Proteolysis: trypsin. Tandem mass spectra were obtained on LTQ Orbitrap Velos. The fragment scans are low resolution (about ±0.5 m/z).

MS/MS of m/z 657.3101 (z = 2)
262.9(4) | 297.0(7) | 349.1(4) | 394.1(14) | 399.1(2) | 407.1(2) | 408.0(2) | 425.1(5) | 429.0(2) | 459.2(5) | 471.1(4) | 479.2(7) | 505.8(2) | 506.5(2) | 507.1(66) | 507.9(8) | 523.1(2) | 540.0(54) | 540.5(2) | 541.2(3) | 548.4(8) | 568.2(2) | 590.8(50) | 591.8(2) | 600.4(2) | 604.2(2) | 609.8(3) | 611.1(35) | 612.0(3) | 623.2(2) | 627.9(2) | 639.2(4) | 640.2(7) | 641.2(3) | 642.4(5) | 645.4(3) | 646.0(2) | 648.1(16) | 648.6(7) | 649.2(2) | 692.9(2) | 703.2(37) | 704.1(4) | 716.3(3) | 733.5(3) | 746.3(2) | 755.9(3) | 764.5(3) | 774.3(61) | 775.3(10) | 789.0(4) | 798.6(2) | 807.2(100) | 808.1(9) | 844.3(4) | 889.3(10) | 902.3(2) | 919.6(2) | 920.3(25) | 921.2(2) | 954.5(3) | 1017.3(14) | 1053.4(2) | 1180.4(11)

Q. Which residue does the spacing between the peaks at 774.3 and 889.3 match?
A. The interval measures 115.0 and matches aspartate (D), residue mass 115.0.

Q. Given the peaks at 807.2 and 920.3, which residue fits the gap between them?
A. The peaks are 113.1 apart, matching leucine or isoleucine (L/I) with residue mass 113.1.

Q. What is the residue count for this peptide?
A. It contains 11 residues.

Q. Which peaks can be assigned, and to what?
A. 807.2: y7, 507.1: b4, 774.3: b7, 540.0: y4, 703.2: b6, 611.1: y5, 920.3: y8, 648.1: precursor-H2O++, 1017.3: b9, 394.1: b3, 1180.4: b10, 775.3: b7 iso1, 889.3: b8, 808.1: y7 iso1, 507.9: b4 iso1, 479.2: a4, 297.0: y2, 425.1: y3, 262.9: b2, 704.1: b6 iso1, 612.0: y5 iso1, 902.3: y8-H2O, 604.2: b5, 921.2: y8 iso1, 523.1: y4-NH3

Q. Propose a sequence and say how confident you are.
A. {"YVMLPVADQYD": "high"}

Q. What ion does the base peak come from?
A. What appears at m/z 807.2 is y7, namely the last 7 residues (PVADQYD), charge 1+.

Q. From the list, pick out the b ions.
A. b2, b3, b4, b5, b6, b7, b8, b9 and b10.